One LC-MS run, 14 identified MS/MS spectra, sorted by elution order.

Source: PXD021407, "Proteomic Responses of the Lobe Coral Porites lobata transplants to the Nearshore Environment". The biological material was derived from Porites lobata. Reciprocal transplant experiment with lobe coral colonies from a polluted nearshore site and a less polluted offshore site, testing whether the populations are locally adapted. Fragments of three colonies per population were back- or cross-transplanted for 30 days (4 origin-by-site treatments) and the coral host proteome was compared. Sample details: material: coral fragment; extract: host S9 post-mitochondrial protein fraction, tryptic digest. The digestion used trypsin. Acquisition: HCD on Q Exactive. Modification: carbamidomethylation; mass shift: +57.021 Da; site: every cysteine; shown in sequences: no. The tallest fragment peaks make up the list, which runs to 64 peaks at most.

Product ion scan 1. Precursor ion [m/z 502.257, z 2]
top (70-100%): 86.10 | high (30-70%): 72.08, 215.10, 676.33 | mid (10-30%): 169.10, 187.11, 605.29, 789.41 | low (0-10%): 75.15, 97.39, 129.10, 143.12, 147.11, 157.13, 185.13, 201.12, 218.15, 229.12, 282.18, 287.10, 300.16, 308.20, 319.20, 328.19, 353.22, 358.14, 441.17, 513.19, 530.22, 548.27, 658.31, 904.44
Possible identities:
  VDIAGNDTAK (0.99)
Calculated monoisotopic mass: 1002.4982 Da | Backbone bonds with an ion: 8 of 9
Labelled peaks: imm(V) (72.08) | imm(L/I) (86.10) | y1-H2O (129.10) | y1 (147.11) | int(IA-CO) (157.13) | int(IA) (185.13) | a2 (187.11) | y2-NH3 (201.12) | b2 (215.10) | y2 (218.15) | int(DI) (229.12) | int(GND) (287.10) | int(DIA) (300.16) | y3 (319.20) | b3 (328.19) | int(AGND) (358.14) | y5 (548.27) | y6 (605.29) | y7-H2O (658.31) | y7 (676.33) | y8 (789.41) | y9 (904.44)

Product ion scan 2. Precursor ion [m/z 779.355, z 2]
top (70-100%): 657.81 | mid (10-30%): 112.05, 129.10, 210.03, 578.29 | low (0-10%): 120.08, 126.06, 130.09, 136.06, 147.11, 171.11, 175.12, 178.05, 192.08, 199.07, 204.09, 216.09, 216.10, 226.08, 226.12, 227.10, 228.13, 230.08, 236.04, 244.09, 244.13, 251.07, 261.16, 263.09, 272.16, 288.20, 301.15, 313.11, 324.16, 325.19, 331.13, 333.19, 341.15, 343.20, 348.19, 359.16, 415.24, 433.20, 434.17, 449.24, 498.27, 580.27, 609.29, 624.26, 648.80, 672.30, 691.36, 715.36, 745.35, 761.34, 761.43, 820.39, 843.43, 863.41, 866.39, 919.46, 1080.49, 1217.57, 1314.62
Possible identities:
  NEPPEQGDLETSNK (0.99)
Calculated monoisotopic mass: 1556.6954 Da | Backbone bonds with an ion: 8 of 13
Labelled peaks: y1-H2O (129.10) | y1-NH3 (130.09) | y1 (147.11) | a2 (216.10) | b2-H2O (226.08) | int(EP) (227.10) | b2 (244.09) | y2-NH3 (244.13) | y2 (261.16) | int(EPP) (324.16) | b3 (341.15) | y3 (348.19) | y4 (449.24) | y11²⁺ (609.29) | int(PPEQGD) (624.26) | y12-H2O²⁺ (648.80) | y12²⁺ (657.81) | y6 (691.36) | y8 (863.41) | y11 (1217.57) | y12 (1314.62)

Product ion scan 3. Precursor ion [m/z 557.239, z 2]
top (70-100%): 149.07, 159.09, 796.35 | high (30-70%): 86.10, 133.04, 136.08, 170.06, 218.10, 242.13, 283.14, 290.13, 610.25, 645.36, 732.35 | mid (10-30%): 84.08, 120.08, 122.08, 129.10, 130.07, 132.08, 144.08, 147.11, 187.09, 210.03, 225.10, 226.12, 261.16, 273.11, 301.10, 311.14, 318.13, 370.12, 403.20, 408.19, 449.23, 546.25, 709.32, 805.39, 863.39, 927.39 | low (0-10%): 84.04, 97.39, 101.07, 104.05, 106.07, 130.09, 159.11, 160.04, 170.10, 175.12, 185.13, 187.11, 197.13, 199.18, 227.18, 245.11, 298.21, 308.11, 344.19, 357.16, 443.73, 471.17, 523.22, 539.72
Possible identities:
  WMSVSDM(+15.99)NK (0.99)
Calculated monoisotopic mass: 1112.4631 Da | Backbone bonds with an ion: 8 of 8
Labelled peaks: imm(K-NH3) (84.08) | imm(M) (104.05) | y1-H2O (129.10) | y1-NH3 (130.09) | y1 (147.11) | imm(W) (159.09) | y2 (261.16) | a2 (290.13) | b2 (318.13) | y3-CH4SO (344.19) | y3 (408.19) | y4 (523.22) | y5-CH4SO (546.25) | y5 (610.25) | y6 (709.32) | y7-CH4SO (732.35) | y7 (796.35) | y8-CH4SO (863.39) | y8 (927.39)

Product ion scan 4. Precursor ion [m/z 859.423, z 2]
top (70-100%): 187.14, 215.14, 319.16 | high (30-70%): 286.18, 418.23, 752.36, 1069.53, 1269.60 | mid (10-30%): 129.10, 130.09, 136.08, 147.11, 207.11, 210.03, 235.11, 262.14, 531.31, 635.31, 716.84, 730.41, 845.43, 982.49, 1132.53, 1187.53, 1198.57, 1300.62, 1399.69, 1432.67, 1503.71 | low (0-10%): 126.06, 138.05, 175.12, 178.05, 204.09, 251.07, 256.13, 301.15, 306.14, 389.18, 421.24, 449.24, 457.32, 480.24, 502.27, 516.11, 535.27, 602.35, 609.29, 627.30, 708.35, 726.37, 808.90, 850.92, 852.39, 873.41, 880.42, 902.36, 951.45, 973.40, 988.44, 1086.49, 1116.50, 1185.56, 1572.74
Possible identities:
  TIAYAESHDQALVGDK (0.99)
Calculated monoisotopic mass: 1716.8319 Da | Backbone bonds with an ion: 15 of 15
Labelled peaks: y1-H2O (129.10) | y1-NH3 (130.09) | imm(Y) (136.08) | y1 (147.11) | a2 (187.14) | int(AY-CO) (207.11) | b2 (215.14) | int(AY) (235.11) | y2 (262.14) | b3 (286.18) | y3-H2O (301.15) | int(AYA) (306.14) | y3 (319.16) | y4 (418.23) | a4 (421.24) | b4 (449.24) | b5-H2O (502.27) | y5 (531.31) | y10²⁺ (535.27) | y6 (602.35) | y12²⁺ (635.31) | y13²⁺ (716.84) | y7 (730.41) | y14²⁺ (752.36) | y15²⁺ (808.90) | y8 (845.43) | b8 (873.41) | y9 (982.49) | b9 (988.44) | y10 (1069.53) | b10 (1116.50) | b11 (1187.53) | y11 (1198.57) | y12 (1269.60) | b12 (1300.62) | b13 (1399.69) | y13 (1432.67) | y14 (1503.71)

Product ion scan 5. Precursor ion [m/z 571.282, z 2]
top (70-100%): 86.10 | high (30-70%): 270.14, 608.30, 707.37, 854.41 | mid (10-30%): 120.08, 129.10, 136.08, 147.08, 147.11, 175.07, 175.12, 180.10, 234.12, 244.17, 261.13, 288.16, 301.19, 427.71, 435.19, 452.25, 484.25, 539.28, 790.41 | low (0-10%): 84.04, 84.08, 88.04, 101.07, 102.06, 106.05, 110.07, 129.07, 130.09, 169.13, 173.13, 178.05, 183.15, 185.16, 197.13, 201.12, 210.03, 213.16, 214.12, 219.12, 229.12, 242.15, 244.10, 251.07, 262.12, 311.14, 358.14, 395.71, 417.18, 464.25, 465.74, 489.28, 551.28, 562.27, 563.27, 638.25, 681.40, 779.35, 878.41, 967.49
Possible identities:
  SSLM(+15.99)VGSYGPK (0.99)
Calculated monoisotopic mass: 1140.5485 Da | Backbone bonds with an ion: 9 of 10
Labelled peaks: imm(K-NH3) (84.08) | imm(L/I) (86.10) | y1-H2O (129.10) | y1-NH3 (130.09) | imm(Y) (136.08) | a2 (147.08) | y1 (147.11) | int(SL-CO) (173.13) | b2 (175.07) | int(SL) (201.12) | y2 (244.17) | int(LM(+15.99)) (261.13) | b3-H2O (270.14) | b3 (288.16) | y3 (301.19) | y8-CH4SO²⁺ (395.71) | b4-H2O (417.18) | y8²⁺ (427.71) | b4 (435.19) | y9-CH4SO²⁺ (452.25) | y4 (464.25) | y9²⁺ (484.25) | parent-CH4SO²⁺ (539.28) | y5 (551.28) | parent-H2O²⁺ (562.27) | y6 (608.30) | y7 (707.37) | y8-CH4SO (790.41) | y8 (854.41) | y9 (967.49)

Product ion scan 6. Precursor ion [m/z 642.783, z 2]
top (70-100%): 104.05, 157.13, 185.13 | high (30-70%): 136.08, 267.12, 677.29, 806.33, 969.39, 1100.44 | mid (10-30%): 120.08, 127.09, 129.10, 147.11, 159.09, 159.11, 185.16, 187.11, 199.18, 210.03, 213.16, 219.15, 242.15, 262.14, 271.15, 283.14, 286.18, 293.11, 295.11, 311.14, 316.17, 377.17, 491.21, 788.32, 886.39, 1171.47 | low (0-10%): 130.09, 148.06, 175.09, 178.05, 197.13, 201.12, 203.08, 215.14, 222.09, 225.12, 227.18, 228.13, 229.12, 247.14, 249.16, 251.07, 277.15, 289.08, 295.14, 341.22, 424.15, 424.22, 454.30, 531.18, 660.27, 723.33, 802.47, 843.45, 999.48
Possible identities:
  LAMYEWNDDK (0.99)
Calculated monoisotopic mass: 1283.5492 Da | Backbone bonds with an ion: 9 of 9
Labelled peaks: imm(M) (104.05) | y1-H2O (129.10) | y1-NH3 (130.09) | imm(Y) (136.08) | y1 (147.11) | a2 (157.13) | imm(W) (159.09) | int(AM-CO) (175.09) | b2 (185.13) | int(AM) (203.08) | y2 (262.14) | int(MY-CO) (267.12) | int(YE) (293.11) | int(MY) (295.11) | b3 (316.17) | y3 (377.17) | int(MYE) (424.15) | y4 (491.21) | int(WNDD) (531.18) | y5-NH3 (660.27) | y5 (677.29) | y6-H2O (788.32) | y6 (806.33) | y7 (969.39) | y8 (1100.44) | y9 (1171.47)

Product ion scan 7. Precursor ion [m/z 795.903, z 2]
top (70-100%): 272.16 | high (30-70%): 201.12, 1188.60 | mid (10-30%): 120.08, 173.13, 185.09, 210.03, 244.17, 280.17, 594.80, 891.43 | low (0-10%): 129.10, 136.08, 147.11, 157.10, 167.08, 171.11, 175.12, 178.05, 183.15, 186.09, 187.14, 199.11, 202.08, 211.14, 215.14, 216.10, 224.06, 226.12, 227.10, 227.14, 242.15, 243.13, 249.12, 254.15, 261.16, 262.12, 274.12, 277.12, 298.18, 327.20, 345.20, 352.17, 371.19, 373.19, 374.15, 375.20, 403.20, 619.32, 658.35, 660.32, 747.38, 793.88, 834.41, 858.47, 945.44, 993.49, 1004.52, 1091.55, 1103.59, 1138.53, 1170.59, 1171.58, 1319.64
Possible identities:
  SIAMPSIGSGANNFPK (0.99)
Calculated monoisotopic mass: 1589.7872 Da | Backbone bonds with an ion: 11 of 15
Labelled peaks: imm(F) (120.08) | y1-H2O (129.10) | y1 (147.11) | int(PS-CO) (157.10) | int(PS-H2O) (167.08) | int(IG) (171.11) | a2 (173.13) | int(PS) (185.09) | int(AN) (186.09) | b2 (201.12) | int(GSG) (202.08) | int(SGA) (216.10) | y2-NH3 (227.14) | y2 (244.17) | b3-H2O (254.15) | int(NF) (262.12) | b3 (272.16) | int(PSI-H2O) (280.17) | int(PSI) (298.18) | a4 (375.20) | b4 (403.20) | y12²⁺ (594.80) | y5 (619.32) | y13²⁺ (660.32) | y7 (747.38) | y8 (834.41) | y9 (891.43) | y10 (1004.52) | y11 (1091.55) | y12-H2O (1170.59) | y12-NH3 (1171.58) | y12 (1188.60) | y13 (1319.64)

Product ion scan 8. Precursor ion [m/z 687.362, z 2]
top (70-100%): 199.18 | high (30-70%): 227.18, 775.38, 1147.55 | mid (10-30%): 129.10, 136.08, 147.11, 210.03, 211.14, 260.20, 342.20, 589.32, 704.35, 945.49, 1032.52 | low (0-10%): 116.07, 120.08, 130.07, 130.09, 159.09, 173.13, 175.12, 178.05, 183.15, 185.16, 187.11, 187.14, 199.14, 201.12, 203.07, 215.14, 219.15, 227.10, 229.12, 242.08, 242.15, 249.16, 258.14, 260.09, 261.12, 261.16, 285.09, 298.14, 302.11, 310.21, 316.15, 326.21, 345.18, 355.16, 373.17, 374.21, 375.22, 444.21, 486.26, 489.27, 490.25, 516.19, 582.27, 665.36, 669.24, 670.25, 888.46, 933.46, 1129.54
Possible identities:
  LLDSGLADVDDIK (0.99)
Calculated monoisotopic mass: 1372.7086 Da | Backbone bonds with an ion: 11 of 12
Labelled peaks: y1-H2O (129.10) | y1-NH3 (130.09) | y1 (147.11) | a2 (199.18) | int(LD-CO) (201.12) | int(DS) (203.07) | b2 (227.18) | int(LD) (229.12) | int(DSG-H2O) (242.08) | int(GLA) (242.15) | int(SGL) (258.14) | int(DSG) (260.09) | y2 (260.20) | int(LDS-H2O) (298.14) | int(LDS) (316.15) | b3 (342.20) | int(LDSG) (373.17) | y3 (375.22) | b5 (486.26) | y4 (490.25) | y5 (589.32) | y6 (704.35) | y7 (775.38) | y8 (888.46) | y9 (945.49) | y10 (1032.52) | y11-H2O (1129.54) | y11 (1147.55)

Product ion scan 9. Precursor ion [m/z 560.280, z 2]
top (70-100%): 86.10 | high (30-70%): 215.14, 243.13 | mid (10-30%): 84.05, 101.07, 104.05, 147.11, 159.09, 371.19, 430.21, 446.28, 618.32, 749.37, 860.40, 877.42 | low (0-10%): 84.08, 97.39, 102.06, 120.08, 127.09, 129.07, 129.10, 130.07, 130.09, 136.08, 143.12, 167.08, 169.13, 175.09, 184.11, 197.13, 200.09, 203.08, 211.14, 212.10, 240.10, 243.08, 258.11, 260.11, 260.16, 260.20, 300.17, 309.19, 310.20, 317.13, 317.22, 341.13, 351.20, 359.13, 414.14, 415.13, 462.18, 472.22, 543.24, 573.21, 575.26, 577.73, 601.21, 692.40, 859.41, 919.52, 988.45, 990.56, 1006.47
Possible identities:
  LEQMGDWLK (0.99)
Calculated monoisotopic mass: 1118.5430 Da | Backbone bonds with an ion: 7 of 8
Labelled peaks: imm(E-H2O) (84.05) | imm(K-NH3) (84.08) | imm(L/I) (86.10) | imm(Q) (101.07) | imm(E) (102.06) | imm(M) (104.05) | y1-H2O (129.10) | y1-NH3 (130.09) | y1 (147.11) | imm(W) (159.09) | a2 (215.14) | int(EQ-H2O) (240.10) | b2 (243.13) | int(EQ) (258.11) | int(QM) (260.11) | y2 (260.20) | int(WL) (300.17) | int(QMG) (317.13) | int(GDW) (359.13) | b3 (371.19) | y7-H2O²⁺ (430.21) | y3 (446.28) | int(GDWL) (472.22) | y5 (618.32) | y6 (749.37) | y7-H2O (859.41) | y7-NH3 (860.40) | y7 (877.42) | y8-H2O (988.45) | y8 (1006.47)

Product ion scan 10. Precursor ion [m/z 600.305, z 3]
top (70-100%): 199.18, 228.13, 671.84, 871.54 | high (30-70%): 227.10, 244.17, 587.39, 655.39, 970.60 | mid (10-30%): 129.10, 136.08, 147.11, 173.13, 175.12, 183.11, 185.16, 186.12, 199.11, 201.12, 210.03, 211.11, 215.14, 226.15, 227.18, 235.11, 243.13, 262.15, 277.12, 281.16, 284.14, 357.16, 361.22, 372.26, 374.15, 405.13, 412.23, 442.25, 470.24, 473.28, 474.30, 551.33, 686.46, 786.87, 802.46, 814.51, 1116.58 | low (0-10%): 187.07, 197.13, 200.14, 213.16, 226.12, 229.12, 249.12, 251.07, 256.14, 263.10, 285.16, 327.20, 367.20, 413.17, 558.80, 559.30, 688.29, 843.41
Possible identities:
  LLDDPEGEQFPWKPK (0.99)
Calculated monoisotopic mass: 1797.8938 Da | Backbone bonds with an ion: 9 of 14
Labelled peaks: y1-H2O (129.10) | y1 (147.11) | a2 (199.18) | y2-H2O (226.15) | b2 (227.18) | y2 (244.17) | y3 (372.26) | int(PWK) (412.23) | int(PEGE) (413.17) | y9²⁺ (558.80) | int(FPWK) (559.30) | y5 (655.39) | y11²⁺ (671.84) | int(PEGEQF) (688.29) | y13²⁺ (786.87) | y6 (802.46) | y14²⁺ (843.41) | y9 (1116.58)

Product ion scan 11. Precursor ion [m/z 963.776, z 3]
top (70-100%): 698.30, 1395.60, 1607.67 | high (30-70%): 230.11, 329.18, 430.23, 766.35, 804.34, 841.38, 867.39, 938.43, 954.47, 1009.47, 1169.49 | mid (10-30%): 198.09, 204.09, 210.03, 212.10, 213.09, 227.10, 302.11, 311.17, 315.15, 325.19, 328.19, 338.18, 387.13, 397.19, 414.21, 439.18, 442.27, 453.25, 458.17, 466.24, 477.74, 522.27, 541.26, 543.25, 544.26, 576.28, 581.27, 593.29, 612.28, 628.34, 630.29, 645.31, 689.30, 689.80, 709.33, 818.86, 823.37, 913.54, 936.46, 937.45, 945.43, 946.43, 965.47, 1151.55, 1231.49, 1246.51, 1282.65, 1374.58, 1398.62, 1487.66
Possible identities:
  QWVTDPNIQSLPDPECAATGQDQYR (0.99)
Calculated monoisotopic mass: 2888.3035 Da | Backbone bonds with an ion: 16 of 24
Labelled peaks: int(PN) (212.10) | int(DP) (213.09) | int(PE) (227.10) | int(ATG) (230.11) | int(IQS-H2O) (311.17) | b2 (315.15) | int(PNI) (325.19) | int(IQS) (329.18) | y2 (338.18) | int(PEC) (387.13) | b3-NH3 (397.19) | b3 (414.21) | int(PDPE) (439.18) | int(IQSL) (442.27) | int(PNIQ) (453.25) | int(PECA) (458.17) | y3 (466.24) | y4 (581.27) | b5-H2O (612.28) | b5 (630.29) | y12-H2O²⁺ (689.30) | y12-NH3²⁺ (689.80) | y12²⁺ (698.30) | y5 (709.33) | y6 (766.35) | y14²⁺ (804.34) | b7-H2O (823.37) | b7 (841.38) | y7 (867.39) | b8-H2O (936.46) | b8-NH3 (937.45) | y8 (938.43) | b8 (954.47) | y9 (1009.47) | b10-H2O (1151.55) | y10 (1169.49) | b11 (1282.65) | y12 (1395.60) | y14 (1607.67)

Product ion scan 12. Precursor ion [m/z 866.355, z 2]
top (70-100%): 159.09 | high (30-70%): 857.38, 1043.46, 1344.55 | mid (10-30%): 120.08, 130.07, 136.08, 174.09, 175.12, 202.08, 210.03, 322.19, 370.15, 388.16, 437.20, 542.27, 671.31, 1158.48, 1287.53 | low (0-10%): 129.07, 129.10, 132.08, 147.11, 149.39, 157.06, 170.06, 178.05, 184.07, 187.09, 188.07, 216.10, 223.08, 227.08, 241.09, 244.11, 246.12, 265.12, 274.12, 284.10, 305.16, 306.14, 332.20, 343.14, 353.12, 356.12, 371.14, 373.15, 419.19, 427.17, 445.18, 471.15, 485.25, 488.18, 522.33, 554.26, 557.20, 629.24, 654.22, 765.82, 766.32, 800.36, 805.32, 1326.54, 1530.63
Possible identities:
  NSWGEDWGEEGYFR (0.99)
Calculated monoisotopic mass: 1730.6961 Da | Backbone bonds with an ion: 12 of 13
Labelled peaks: imm(F) (120.08) | imm(Y) (136.08) | imm(W) (159.09) | a2 (174.09) | y1 (175.12) | b2-H2O (184.07) | b2 (202.08) | int(WG) (244.11) | int(SW-CO) (246.12) | int(SW) (274.12) | y2-NH3 (305.16) | y2 (322.19) | b3-H2O (370.15) | b3-NH3 (371.14) | int(WGE) (373.15) | b3 (388.16) | b4-H2O (427.17) | b4 (445.18) | y3 (485.25) | int(WGED) (488.18) | y4 (542.27) | b5-NH3 (557.20) | y5 (671.31) | y12²⁺ (765.82) | y12²⁺ iso1 (766.32) | y6 (800.36) | y7 (857.38) | y8 (1043.46) | y9 (1158.48) | y10 (1287.53) | y11-H2O (1326.54) | y11 (1344.55) | y12 (1530.63)

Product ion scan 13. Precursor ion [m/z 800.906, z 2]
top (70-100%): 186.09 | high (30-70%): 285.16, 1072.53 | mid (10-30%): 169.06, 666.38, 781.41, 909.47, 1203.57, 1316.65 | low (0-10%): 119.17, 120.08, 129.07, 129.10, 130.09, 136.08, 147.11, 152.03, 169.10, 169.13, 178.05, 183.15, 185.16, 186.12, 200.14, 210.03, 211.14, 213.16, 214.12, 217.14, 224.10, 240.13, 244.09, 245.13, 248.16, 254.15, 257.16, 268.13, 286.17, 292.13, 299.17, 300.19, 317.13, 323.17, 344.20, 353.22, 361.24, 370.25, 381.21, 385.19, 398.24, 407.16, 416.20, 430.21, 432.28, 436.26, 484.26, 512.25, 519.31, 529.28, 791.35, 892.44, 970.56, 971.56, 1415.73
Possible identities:
  GQVLMYQDFSALTK (0.99)
Calculated monoisotopic mass: 1599.7967 Da | Backbone bonds with an ion: 12 of 13
Labelled peaks: imm(F) (120.08) | y1-H2O (129.10) | y1-NH3 (130.09) | imm(Y) (136.08) | y1 (147.11) | b2-NH3 (169.06) | int(VL-CO) (185.16) | b2 (186.09) | int(VL) (213.16) | int(LM-CO) (217.14) | int(QD) (244.09) | int(LM) (245.13) | y2 (248.16) | a3 (257.16) | b3-NH3 (268.13) | b3 (285.16) | int(ALT) (286.17) | int(YQ) (292.13) | int(VLM) (344.20) | y3 (361.24) | a4 (370.25) | b4-NH3 (381.21) | b4 (398.24) | int(YQD) (407.16) | y4 (432.28) | b5-NH3 (512.25) | y5 (519.31) | b5 (529.28) | y6 (666.38) | y7 (781.41) | y8-NH3 (892.44) | y8 (909.47) | y9 (1072.53) | y10 (1203.57) | y11 (1316.65) | y12 (1415.73)

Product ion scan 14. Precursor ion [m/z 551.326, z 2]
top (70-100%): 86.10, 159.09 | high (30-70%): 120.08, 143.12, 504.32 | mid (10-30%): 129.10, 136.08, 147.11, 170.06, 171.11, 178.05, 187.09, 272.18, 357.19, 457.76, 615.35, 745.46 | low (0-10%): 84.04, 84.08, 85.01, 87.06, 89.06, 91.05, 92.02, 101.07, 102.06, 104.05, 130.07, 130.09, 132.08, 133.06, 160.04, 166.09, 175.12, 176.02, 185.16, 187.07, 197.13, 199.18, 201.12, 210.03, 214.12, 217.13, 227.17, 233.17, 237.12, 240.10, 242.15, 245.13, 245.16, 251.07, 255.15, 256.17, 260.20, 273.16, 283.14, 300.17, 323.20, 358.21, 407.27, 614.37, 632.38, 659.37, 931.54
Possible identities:
  GLWLQPFLK (0.99)
Calculated monoisotopic mass: 1100.6383 Da | Backbone bonds with an ion: 7 of 8
Labelled peaks: imm(Q-NH3) (84.04) | imm(K-NH3) (84.08) | imm(L/I) (86.10) | imm(Q) (101.07) | imm(F) (120.08) | y1-H2O (129.10) | y1-NH3 (130.09) | a2 (143.12) | y1 (147.11) | imm(W) (159.09) | b2 (171.11) | int(PF-CO) (217.13) | int(LQ) (242.15) | int(PF) (245.13) | y2 (260.20) | int(LW-CO) (272.18) | int(LW) (300.17) | b3 (357.19) | int(PFL) (358.21) | y3 (407.27) | y7-NH3²⁺ (457.76) | y4 (504.32) | y5-NH3 (615.35) | y5 (632.38) | y6 (745.46) | y7 (931.54)